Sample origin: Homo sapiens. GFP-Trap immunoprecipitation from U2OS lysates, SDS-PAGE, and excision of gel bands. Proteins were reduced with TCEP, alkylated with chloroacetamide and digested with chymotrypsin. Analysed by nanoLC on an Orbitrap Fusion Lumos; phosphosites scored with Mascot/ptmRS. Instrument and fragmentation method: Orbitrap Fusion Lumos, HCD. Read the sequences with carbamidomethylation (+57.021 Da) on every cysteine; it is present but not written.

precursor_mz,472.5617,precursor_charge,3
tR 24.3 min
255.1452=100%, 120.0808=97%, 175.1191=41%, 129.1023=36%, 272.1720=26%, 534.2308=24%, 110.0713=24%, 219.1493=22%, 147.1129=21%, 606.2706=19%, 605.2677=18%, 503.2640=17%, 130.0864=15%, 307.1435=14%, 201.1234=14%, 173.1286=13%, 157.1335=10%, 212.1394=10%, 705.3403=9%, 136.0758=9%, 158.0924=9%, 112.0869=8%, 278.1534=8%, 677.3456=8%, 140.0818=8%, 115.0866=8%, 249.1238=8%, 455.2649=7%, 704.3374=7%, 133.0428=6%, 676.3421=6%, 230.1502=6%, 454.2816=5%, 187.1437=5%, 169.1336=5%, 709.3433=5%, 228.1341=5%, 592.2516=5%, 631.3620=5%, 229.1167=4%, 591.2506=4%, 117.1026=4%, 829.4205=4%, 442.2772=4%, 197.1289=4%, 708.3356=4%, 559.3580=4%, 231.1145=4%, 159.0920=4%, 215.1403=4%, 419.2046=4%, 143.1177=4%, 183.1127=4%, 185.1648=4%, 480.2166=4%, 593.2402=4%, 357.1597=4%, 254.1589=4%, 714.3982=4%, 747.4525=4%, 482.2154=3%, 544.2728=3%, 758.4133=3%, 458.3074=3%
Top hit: FVEFDM(ox)KPVCK - 90%
Modifications: oxidation on M6
Calculated mass: 1414.6625 Da
Precursor mass error: +0.5 ppm
Bond coverage: 4 of 10
Observed mass: 1414.663 Da
Residues the ladder does not order: F1-M6, P8-V9
Marked peaks: imm(F) (120.0808), y1-H2O+ (129.1023), y1-NH3+ (130.0864), imm(C(cam)) (133.0428), y1+ (147.1129), a2+ (219.1493), y2+ (307.1435), int. PVC (357.1597), y4+ (503.2640), y5+ (631.3620), precursor++ (708.3356), y6-CH4SO+ (714.3982), y7-CH4SO+ (829.4205)